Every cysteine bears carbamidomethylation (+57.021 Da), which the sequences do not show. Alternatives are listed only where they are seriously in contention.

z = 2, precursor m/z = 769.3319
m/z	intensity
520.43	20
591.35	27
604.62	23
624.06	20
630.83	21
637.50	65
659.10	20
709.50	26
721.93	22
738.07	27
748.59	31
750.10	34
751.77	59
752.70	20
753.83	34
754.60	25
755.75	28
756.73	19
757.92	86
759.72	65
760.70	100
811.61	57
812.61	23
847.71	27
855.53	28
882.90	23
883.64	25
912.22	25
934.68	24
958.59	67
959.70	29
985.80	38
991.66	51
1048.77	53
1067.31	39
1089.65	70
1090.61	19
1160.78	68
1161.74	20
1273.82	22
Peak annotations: {"y4+": 520.43, "y5+ +A": 591.35, "y7+ +GY": 811.61, "y8+ +M[+15.9949]": 958.59, "y9+ +M": 1089.65, "y10+ +A": 1160.78, "y11+ +L": 1273.82, "y11++": 637.50, "b6-H2O+": 709.50, "p-H2O++": 760.70, "y7+ 13C": 812.61, "y8+ 13C": 959.70, "y9+ 13C": 1090.61, "y10+ 13C": 1161.74}
Likeliest peptide: YTLAMM[+15.9949]GYAEEDK (prob. 0.98)
Modifications: oxidation on M6; Calculated mass: 1536.6476 Da; Error: +1.0 ppm; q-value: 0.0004

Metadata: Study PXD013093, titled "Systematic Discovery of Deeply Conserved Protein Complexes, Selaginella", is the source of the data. Sample from Selaginella moellendorffii. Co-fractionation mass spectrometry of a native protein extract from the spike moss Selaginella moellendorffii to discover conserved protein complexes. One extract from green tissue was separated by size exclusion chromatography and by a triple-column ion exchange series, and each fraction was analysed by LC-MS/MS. The sample: run type: fraction series; material: green tissue; extract: native protein extract, size exclusion chromatography; fraction: SEC fraction 30. Cleavage enzyme: trypsin. What were the spectra measured on? Orbitrap Fusion Lumos. Low-resolution MS/MS; allow 0.5 m/z on fragment masses.